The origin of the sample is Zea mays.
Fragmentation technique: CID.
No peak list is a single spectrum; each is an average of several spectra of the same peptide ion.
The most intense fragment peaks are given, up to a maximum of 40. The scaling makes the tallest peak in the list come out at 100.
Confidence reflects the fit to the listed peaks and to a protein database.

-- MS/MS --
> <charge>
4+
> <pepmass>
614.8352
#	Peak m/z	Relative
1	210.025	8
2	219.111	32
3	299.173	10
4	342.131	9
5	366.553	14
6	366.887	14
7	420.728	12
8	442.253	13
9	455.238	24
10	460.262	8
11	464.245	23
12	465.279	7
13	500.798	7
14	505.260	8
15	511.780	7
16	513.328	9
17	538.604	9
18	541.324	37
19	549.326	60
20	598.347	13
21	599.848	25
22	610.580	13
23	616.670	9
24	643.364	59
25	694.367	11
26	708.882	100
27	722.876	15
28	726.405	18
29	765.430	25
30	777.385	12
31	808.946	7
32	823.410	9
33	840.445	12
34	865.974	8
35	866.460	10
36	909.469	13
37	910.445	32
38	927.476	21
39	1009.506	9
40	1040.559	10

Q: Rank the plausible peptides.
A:
- RVWVGQNSLMSTPAVSAVIRER | firm, 99%

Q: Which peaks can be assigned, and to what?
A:
366.553	y10+++
366.887	y10+++ isotope
420.728	b7++
442.253	b3
455.238	b8-H2O++
460.262	y3
464.245	b8++
465.279	y8++
500.798	y9++
511.780	b9-H2O++
513.328	a4
541.324	b4
549.326	y10++
598.347	b5
599.848	y11++
610.580	p-NH3++++
643.364	y12++
708.882	y13++
726.405	b6
765.430	y14++
808.946	y15++
823.410	b7-NH3
840.445	b7
865.974	y16++
909.469	b8-H2O
910.445	b8-NH3
927.476	b8
1040.559	b9

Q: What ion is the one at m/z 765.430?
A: m/z 765.430 = y14++; the last 14 residues (LMSTPAVSAVIRER), charge 2+.